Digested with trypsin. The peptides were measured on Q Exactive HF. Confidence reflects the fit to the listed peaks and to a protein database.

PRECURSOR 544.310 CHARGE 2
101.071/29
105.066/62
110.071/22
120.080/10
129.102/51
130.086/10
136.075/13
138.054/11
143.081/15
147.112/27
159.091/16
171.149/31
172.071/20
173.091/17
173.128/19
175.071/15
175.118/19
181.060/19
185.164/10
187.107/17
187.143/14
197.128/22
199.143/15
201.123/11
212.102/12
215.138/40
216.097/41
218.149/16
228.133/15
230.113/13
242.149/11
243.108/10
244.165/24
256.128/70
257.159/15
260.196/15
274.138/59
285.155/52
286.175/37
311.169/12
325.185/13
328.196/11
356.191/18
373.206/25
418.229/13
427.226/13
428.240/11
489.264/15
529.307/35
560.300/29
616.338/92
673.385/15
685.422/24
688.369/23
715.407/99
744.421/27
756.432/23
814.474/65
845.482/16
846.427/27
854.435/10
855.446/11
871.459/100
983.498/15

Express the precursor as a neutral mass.
Neutral mass: 1086.605 Da; formula: (m/z − 1.00728) × 2.

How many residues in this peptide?
11 residues long.

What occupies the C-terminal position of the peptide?
Arginine [R].

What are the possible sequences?
SSVVVSGTPVR
Certainty: strong

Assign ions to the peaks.
175.071,b2+
175.118,y1+
256.128,b3-H2O+
257.159,y2-NH3+
274.138,b3+
286.175,int SVV
373.206,b4+
529.307,y5+
715.407,y7+
814.474,y8+

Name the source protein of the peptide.
Fumarylacetoacetase (LOC116295459, A0A6P8HUT2, Actinia tenebrosa), residues 164 to 174.